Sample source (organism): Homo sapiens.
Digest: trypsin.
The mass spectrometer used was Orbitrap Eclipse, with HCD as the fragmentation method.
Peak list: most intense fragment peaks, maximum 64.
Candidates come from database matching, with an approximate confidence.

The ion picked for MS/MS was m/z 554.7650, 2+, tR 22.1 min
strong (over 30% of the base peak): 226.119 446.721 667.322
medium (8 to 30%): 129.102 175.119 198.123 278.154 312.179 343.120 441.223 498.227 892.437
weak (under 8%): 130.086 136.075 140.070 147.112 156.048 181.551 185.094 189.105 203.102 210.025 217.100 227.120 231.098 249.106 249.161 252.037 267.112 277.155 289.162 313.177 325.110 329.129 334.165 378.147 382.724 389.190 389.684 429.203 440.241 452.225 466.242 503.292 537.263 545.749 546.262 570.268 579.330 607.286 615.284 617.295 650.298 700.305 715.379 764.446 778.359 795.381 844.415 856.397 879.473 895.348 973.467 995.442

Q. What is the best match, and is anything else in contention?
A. ICPQPEEHR [99%]

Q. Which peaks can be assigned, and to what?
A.
* 175.119 = y1+
* 189.105 = a2+
* 198.123 = int(PQ-CO)
* 217.100 = b2+
* 226.119 = int(PQ)
* 267.112 = int(EH)
* 312.179 = y2+
* 329.129 = int(CPQ)
* 334.165 = y5++
* 389.190 = y6-H2O++
* 389.684 = y6-NH3++
* 441.223 = y3+
* 446.721 = y7++
* 498.227 = y8++
* 546.262 = parent-NH3++
* 570.268 = y4+
* 650.298 = b6-H2O+
* 667.322 = y5+
* 778.359 = y6-NH3+
* 795.381 = y6+
* 892.437 = y7+
* 995.442 = y8+

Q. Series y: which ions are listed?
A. y1, y2, y3, y4, y5, y6, y7 and y8.

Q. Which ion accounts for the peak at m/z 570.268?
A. The annotation at m/z 570.268 is y4+, which stands for the last 4 residues (EEHR), charge 1+.

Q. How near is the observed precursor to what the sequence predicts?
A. The calculated value is m/z 554.7638, and the resulting error is +2.1 ppm.

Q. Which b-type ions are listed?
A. b2.